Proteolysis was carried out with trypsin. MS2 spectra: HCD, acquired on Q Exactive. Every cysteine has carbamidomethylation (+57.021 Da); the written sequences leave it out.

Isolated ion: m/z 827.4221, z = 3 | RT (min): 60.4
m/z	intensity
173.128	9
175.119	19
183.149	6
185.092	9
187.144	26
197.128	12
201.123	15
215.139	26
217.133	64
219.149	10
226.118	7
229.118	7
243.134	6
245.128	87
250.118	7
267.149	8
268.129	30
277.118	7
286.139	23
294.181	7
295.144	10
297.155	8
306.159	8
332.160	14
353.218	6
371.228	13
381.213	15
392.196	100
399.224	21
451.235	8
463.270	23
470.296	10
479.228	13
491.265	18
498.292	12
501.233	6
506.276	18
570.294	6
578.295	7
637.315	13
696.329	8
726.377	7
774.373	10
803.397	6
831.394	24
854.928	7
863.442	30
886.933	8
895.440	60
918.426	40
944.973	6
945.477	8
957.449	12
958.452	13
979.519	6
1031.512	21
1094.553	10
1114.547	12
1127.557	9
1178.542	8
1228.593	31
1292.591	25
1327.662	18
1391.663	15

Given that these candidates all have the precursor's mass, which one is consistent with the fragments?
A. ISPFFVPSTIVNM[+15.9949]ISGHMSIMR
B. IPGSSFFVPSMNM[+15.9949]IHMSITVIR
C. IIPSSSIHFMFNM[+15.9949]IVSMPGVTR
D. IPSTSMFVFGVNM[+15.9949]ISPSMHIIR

It is A, ISPFFVPSTIVNM[+15.9949]ISGHMSIMR.

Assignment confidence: 99%
Ion assignments: 175.119 y1, 306.159 y2, 506.276 y4, 637.315 y5, 774.373 y6, 831.394 y7, 918.426 y8, 1031.512 y9, 1178.542 y10, 1292.591 y11, 1391.663 y12, 696.329 y12 2+, 803.397 y14 2+, 895.440 y16 2+, 944.973 y17 2+, 201.123 b2, 245.128 y4-NH3 2+, 1114.547 y10-CH4SO, 1228.593 y11-CH4SO, 1327.662 y12-CH4SO, 863.442 y16-CH4SO 2+, 886.933 y16-NH3 2+, 173.128 a2, 268.129 internal PST-H2O, 286.139 internal PST, 332.160 internal SPF, 392.196 internal PFF, 399.224 internal PSTI, 479.228 internal SPFF, 491.265 internal PFFV, 498.292 internal PSTIV, 945.477 y17 2+ M+1